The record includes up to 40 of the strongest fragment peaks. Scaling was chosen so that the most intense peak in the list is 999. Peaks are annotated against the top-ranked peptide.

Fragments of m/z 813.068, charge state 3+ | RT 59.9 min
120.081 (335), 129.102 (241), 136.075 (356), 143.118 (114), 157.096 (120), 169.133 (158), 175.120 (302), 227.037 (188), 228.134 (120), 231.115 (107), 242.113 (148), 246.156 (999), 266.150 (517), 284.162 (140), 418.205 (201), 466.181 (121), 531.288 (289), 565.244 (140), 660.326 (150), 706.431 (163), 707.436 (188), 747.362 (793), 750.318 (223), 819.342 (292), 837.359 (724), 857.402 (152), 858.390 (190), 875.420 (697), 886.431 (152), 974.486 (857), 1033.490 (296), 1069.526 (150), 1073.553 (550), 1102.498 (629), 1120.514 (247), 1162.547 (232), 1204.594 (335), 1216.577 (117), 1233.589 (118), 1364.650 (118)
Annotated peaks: y1 +R = 175.120 | y2 +A = 246.156 | y4 +GD = 418.205 | y5 +I = 531.288 | y5++ = 266.150 | y6 +E = 660.326 | y7 +S = 747.362 | y8 +Q = 875.420 | y9 +V = 974.486 | y10 +V = 1073.553 | y11 +M = 1204.594 | b4 = 466.181 | b5 +V = 565.244 | b7 +AN = 750.318 | b8 +S = 837.359 | b10 +PV = 1033.490 | b11 +S = 1120.514 | b12 +I = 1233.589 | b13 +M = 1364.650 | y8-H2O = 857.402 | y8-NH3 = 858.390 | b8-H2O = 819.342 | b11-H2O = 1102.498 | b12-NH3 = 1216.577 | internal-VQ = 228.134 | internal-MV = 231.115 | internal-SPV = 284.162
What it could be:
* [Carbamyl]-NGNHVANSPVSIMVVQSEIGDAR | low, 55%

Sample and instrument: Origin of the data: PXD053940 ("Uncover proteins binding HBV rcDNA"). Species: Homo sapiens. Recorded for this sample: strain: HepG2-NTCP-K7; material: cell extract; time: 5 min; extract: streptavidin bead pull-down, urea elution. Protease: trypsin. Spectra were recorded on Orbitrap Exploris 480 using HCD fragmentation.